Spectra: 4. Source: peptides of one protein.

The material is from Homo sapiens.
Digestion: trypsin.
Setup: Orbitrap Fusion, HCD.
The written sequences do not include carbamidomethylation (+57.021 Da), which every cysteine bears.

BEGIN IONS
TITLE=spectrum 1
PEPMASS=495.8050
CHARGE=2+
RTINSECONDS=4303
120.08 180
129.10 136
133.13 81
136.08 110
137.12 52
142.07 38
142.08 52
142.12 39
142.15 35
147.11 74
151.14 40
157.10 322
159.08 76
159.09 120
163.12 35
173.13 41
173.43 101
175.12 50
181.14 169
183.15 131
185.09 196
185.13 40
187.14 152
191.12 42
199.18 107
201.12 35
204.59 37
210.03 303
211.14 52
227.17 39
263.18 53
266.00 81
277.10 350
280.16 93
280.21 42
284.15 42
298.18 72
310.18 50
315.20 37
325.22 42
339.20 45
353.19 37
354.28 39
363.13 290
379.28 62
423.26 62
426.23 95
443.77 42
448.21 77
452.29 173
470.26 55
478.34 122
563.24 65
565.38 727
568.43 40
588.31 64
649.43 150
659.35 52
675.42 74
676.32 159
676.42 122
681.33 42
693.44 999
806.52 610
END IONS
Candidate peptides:
#1 SPLQSVVVR(+6.02)	99%
Peak identities: 157.10 (a2) | 181.14 (y1) | 183.15 (internal PL-CO) | 185.09 (b2) | 211.14 (internal PL) | 263.18 (y2-NH3) | 280.16 (b3-H2O) | 280.21 (y2) | 298.18 (b3) | 339.20 (internal PLQ) | 379.28 (y3) | 426.23 (b4) | 443.77 (y8-NH3^2) | 452.29 (y8^2) | 478.34 (y4) | 565.38 (y5) | 675.42 (y6-H2O) | 676.42 (y6-NH3) | 693.44 (y6) | 806.52 (y7)

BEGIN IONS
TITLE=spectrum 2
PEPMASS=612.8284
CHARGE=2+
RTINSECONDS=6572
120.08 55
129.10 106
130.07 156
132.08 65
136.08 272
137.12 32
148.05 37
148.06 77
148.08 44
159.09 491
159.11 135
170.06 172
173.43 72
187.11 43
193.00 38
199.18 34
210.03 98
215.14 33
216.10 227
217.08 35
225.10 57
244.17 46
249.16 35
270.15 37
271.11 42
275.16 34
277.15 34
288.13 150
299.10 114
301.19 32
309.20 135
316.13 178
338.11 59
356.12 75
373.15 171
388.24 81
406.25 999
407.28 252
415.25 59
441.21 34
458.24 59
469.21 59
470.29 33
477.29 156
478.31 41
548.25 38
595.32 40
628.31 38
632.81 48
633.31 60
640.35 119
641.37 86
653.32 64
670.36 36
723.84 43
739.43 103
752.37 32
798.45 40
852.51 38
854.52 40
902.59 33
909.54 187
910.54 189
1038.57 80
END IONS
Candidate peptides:
#1 WEGLVYAPPGK(+8.01)	99%
Peak identities: 136.08 (Imm-Y) | 137.12 (y1-H2O) | 159.09 (Imm-W) | 288.13 (a2) | 309.20 (y3) | 316.13 (b2) | 373.15 (b3) | 388.24 (y4-H2O) | 406.25 (y4) | 477.29 (y5) | 640.35 (y6) | 739.43 (y7) | 852.51 (y8) | 909.54 (y9) | 910.54 (y9 13C) | 1038.57 (y10)

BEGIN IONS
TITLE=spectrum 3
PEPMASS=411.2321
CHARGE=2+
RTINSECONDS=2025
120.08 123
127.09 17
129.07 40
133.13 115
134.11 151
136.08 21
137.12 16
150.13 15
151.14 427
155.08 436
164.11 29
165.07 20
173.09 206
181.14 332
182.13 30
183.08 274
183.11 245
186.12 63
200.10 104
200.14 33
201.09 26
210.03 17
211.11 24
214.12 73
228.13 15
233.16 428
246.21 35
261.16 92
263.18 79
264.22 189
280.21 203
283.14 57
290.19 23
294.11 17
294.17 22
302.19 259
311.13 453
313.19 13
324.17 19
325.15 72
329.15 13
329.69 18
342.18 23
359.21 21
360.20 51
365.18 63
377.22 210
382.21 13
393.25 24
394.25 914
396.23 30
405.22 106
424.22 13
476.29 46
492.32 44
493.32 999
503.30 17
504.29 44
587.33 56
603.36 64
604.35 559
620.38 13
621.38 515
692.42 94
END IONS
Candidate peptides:
#1 EAQVNVR(+6.02)	99%
Peak identities: 164.11 (y1-NH3) | 173.09 (a2) | 181.14 (y1) | 183.08 (b2-H2O) | 186.12 (internal VN-CO) | 200.10 (internal AQ) | 200.14 (internal QV-CO) | 201.09 (b2) | 214.12 (internal VN) | 228.13 (internal QV) | 263.18 (y2-NH3) | 280.21 (y2) | 311.13 (b3-H2O) | 313.19 (internal VNV) | 329.15 (b3) | 342.18 (internal QVN) | 377.22 (y3-NH3) | 394.25 (y3) | 476.29 (y4-NH3) | 493.32 (y4) | 604.35 (y5-NH3) | 621.38 (y5) | 692.42 (y6)

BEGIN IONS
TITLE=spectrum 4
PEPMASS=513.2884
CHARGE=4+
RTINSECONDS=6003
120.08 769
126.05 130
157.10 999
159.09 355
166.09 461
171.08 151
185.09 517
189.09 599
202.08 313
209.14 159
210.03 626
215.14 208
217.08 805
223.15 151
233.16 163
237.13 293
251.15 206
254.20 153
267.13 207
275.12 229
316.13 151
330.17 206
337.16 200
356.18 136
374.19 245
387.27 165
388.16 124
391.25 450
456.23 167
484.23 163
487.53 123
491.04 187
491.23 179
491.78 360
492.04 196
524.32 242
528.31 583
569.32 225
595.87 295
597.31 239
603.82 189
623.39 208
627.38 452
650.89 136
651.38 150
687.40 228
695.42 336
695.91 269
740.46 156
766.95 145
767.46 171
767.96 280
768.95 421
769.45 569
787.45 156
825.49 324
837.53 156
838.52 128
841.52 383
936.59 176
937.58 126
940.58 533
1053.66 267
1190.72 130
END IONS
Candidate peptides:
#1 SPSELFAQHIVTIVHHVK(+8.01)	99%
Peak identities: 120.08 (Imm-F) | 157.10 (a2) | 185.09 (b2) | 254.20 (y2) | 330.17 (internal SEL) | 337.16 (internal AQH) | 374.19 (internal VHH) | 391.25 (y3) | 484.23 (internal FAQH) | 528.31 (y4) | 595.87 (y10^2) | 627.38 (y5) | 650.89 (y11-H2O^2) | 651.38 (y11-NH3^2) | 695.42 (y12^2) | 740.46 (y6) | 768.95 (y13^2) | 769.45 (y13^2 13C) | 825.49 (y14^2) | 841.52 (y7) | 940.58 (y8) | 1053.66 (y9) | 1190.72 (y10)

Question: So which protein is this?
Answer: Thyroid hormone receptor-associated protein 3 (THRAP3, Q9Y2W1).

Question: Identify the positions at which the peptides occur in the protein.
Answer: SPLQSVVVR (253-261), WEGLVYAPPGK (471-481), EAQVNVR (566-572), SPSELFAQHIVTIVHHVK (622-639).

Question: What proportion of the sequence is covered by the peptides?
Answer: covered=45; length=955 residues; coverage=5%